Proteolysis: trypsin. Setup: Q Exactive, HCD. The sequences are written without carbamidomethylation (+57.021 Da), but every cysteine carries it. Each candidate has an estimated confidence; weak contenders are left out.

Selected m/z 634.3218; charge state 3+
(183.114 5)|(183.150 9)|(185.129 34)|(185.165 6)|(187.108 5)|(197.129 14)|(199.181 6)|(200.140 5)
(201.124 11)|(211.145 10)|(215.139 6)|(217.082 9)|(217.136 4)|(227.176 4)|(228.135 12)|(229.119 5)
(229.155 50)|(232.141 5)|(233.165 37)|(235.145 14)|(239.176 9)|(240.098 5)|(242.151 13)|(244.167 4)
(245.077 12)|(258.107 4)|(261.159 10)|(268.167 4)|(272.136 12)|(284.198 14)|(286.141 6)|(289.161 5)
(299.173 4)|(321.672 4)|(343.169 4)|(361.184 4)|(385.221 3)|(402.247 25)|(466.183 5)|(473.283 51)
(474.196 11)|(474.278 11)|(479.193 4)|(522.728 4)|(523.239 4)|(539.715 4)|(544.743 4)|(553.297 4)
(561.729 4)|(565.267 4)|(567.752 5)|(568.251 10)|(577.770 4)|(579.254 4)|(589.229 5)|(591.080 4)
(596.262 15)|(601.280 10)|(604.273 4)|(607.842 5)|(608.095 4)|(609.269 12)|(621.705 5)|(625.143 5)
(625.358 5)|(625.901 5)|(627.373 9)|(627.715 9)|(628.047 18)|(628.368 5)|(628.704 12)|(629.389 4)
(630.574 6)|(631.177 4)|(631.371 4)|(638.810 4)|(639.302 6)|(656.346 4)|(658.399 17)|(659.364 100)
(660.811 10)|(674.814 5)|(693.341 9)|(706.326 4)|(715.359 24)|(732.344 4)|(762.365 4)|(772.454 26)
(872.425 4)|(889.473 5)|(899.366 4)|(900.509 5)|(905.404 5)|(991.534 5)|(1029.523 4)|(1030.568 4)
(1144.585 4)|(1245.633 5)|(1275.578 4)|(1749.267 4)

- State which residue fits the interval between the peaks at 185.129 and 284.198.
  Spacing 99.069 -> valine (V), residue mass 99.068.

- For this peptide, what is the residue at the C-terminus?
  R = arginine.

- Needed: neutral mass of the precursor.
  Taking the proton mass 1.00728 off the m/z and then multiplying by 3 gives 1899.944 Da.

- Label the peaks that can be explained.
  m/z 185.13: b2+
m/z 272.14: y2-NH3+
m/z 284.20: b3+
m/z 286.14: VAD internal
m/z 289.16: y2+
m/z 299.17: ALN internal
m/z 321.67: y5-NH3++
m/z 385.22: y3-NH3+
m/z 402.25: y3+
m/z 473.28: y4+
m/z 474.20: ADWT internal
m/z 656.35: b6+
m/z 659.36: y5+
m/z 772.45: y6+
m/z 872.43: b8+
m/z 900.51: y7+
m/z 1144.59: y9+
m/z 1245.63: y10+

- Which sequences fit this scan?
  ALVADWTDEQIWALNR (confident)